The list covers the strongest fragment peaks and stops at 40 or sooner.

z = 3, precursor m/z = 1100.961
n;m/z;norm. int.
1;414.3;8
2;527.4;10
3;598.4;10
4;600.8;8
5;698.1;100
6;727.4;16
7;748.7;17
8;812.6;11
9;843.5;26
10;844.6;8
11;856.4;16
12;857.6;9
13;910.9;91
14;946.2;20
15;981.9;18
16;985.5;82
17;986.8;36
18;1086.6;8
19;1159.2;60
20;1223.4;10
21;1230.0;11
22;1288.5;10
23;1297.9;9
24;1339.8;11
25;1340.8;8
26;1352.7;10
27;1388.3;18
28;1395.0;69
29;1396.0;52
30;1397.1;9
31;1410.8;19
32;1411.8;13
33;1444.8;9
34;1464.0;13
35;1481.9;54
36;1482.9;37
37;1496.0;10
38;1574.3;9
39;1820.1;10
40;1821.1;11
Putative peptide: (+229.16)-ALLAEEEPQEAAPVQTPPK(+229.16)PVAAEK(+229.16) (99%)
PTMs: a TMT 6/10/11-plex tag on the N-terminus, a TMT 6/10/11-plex tag on K19 and a TMT 6/10/11-plex tag on K25; Chemical formula: C140[13C]12H249N32[15N]3O45; Monoisotopic mass: 3299.8585 Da; Share of listed intensity explained: 84%; Observed mass: 3299.861 Da; Cleavage: one end was not made by the enzyme
Explained peaks: 843.5 [y6]; 1297.9 [y8]; 1395.0 [y9]; 1496.0 [y10]; 748.7 [y10^2+]; 812.6 [y11^2+]; 1820.1 [y13]; 910.9 [y13^2+]; 946.2 [y14^2+]; 981.9 [y15^2+]; 1159.2 [y18^2+]; 1223.4 [y19^2+]; 414.3 [b2]; 527.4 [b3]; 598.4 [b4]; 727.4 [b5]; 985.5 [b7]; 1339.8 [b10]; 1410.8 [b11]; 1481.9 [b12]; 1230.0 [b19^2+]; 698.1 [y16^3+ or y9^2+]; 844.6 [y6 iso1]; 1340.8 [b10 iso1]; 1396.0 [y9 iso1]; 1411.8 [b11 iso1]; 1482.9 [b12 iso1]; 1821.1 [y13 iso1]

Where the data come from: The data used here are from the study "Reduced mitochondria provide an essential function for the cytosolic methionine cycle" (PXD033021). Sample from Paratrimastix pyriformis. Sample details: material: cells; tmt channels: differential centrifugation subcellular fractions (LOPIT). Enzyme used for proteolysis: trypsin. The peptide ions were fragmented by CID; the mass spectrometer was Orbitrap Fusion. Fragment masses are of low resolution, good to about 0.5 m/z.